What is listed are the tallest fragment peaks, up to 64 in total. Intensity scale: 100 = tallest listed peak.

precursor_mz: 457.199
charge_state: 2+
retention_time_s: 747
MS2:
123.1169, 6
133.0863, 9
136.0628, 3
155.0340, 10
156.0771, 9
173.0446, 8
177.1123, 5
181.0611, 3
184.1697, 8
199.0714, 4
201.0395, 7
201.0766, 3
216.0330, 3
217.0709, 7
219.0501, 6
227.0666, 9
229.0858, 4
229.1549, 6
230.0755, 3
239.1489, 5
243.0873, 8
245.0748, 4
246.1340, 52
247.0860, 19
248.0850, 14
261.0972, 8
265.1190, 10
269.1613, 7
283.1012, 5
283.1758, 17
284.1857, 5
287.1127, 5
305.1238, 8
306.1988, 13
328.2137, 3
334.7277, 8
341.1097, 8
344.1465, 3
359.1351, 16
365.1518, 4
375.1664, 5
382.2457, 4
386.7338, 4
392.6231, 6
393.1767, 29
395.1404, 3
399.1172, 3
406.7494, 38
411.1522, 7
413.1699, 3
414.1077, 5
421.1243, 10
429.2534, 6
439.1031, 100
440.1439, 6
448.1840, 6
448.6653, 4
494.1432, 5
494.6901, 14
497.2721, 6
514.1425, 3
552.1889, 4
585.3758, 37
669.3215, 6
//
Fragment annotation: 156.0771 (y1+ +H), 269.1613 (y2+ +L), 382.2457 (y3+ +L), 497.2721 (y4+ +D), 669.3215 (y6+ +GD), 245.0748 (b2+ +ED), 227.0666 (b2-H2O+), 399.1172 (b4-H2O+), 514.1425 (b5-H2O+)
Matches:
1. EDGDDLLH (prob. 90%)
Calculated mass: 912.3825 Da | Matched intensity: 8% | Bonds covered: 5 of 7 | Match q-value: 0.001 | Taxon: Homo sapiens | Neutral mass: 912.383 Da

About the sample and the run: The sample material stems from Homo sapiens. Recorded for this sample: strain: A375; material: melanoma cells; genotype: wild type; extract: MHC class I immunopeptides (mild acid elution); method: Orbitrap Astral, data dependent acquisition. Enzyme field: none; sample not digested. These are HCD spectra.